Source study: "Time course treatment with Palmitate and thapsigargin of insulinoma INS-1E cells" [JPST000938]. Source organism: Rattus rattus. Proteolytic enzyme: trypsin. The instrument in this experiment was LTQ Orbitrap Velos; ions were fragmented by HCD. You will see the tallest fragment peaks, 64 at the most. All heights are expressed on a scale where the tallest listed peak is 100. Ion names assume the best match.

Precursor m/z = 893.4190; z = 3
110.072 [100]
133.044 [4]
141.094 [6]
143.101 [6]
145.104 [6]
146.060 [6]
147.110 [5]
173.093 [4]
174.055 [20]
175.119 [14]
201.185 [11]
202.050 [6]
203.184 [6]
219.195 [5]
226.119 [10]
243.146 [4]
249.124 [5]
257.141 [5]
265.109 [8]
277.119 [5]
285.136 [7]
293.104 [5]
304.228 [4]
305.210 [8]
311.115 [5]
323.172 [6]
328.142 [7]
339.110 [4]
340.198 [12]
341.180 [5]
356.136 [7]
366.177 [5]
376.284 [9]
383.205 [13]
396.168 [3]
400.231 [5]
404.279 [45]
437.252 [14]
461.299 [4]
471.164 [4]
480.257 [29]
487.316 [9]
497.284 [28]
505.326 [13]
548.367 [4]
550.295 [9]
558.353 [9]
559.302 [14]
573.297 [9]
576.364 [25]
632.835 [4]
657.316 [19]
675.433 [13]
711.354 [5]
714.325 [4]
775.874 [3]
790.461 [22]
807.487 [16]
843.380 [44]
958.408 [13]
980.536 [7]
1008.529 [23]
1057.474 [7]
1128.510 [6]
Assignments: 175.119 (y1 +R); 400.231 (y3 +PQ); 497.284 (y4 +P); 657.316 (y5 +C[+57.0215]); 843.380 (y7 +GE); 958.408 (y8 +D); 1057.474 (y9 +V); 1128.510 (y10 +A); 404.279 (b1 +[+304.2054]-V); 505.326 (b2 +T); 576.364 (b3 +A); 675.433 (b4 +V); 790.461 (b5 +D); 1008.529 (b6 +W[+31.9898]); 573.297 (b7^2+ +H); 711.354 (b9^2+ +FE); 775.874 (b10^2+ +E); 383.205 (y3-NH3); 480.257 (y4-NH3); 487.316 (b2-H2O); 558.353 (b3-H2O); 376.284 (a1); 548.367 (a3); 980.536 (a6); 173.093 (int(TA)); 226.119 (int(PQ)); 249.124 (int(FE-CO)); 257.141 (int(HF-CO)); 277.119 (int(FE)); 285.136 (int(HF)); 323.172 (int(PPQ)); 328.142 (int(W[+31.9898]H-CO)); 356.136 (int(W[+31.9898]H)); 471.164 (int(DW[+31.9898]H)); 110.072 (Imm-H); 133.044 (Imm-C(cam)); 305.210 (tag ion)
Suggested sequence: [+304.2054]-VTAVDW[+31.9898]HFEEAVDGEC[+57.0215]PPQR - 0.90
Modifications: an iTRAQ 8-plex tag on the N-terminus, dioxidation on W6 and carbamidomethylation on C16; Mass error: -1.3 ppm; Explained intensity: 73%; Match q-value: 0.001; Neutral mass: 2677.235 Da; Order not fixed by the main ion series: F8-E9, G14-E15, P18-Q19